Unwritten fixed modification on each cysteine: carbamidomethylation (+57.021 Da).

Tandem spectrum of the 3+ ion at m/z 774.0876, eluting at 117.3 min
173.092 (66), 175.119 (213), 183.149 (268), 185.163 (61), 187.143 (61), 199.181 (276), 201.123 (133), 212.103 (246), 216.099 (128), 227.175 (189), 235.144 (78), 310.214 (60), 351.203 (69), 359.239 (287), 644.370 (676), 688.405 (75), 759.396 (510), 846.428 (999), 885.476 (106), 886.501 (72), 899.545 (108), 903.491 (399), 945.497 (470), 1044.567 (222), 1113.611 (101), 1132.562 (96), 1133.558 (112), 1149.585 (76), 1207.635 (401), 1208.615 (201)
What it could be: {"LIAGYGITNPIYVVSN[+0.9840]GIDLAR": "near certain"}
PTMs: deamidation on N16
Molecular formula: C106H170N26O32
Precursor mass error: -2.8 ppm
Backbone bonds with an ion: 11 of 21
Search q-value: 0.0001
Peak labels: y1 = 175.12; a2 = 199.18; int. NP = 212.10; int. TN = 216.10; b2 = 227.18; y3 = 359.24; y6 = 644.37; b7 = 688.41; y7 = 759.40; y8 = 846.43; b9-18 = 885.48; b9 = 903.49; y9 = 945.50; y10 = 1044.57; y11 = 1207.64

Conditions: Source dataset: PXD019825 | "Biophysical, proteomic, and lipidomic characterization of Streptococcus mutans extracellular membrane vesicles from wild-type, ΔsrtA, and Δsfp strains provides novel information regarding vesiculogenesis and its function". Sampled organism(s): Streptococcus mutans serotype C. Peptides were generated by digestion with trypsin. Recorded on Q Exactive HF.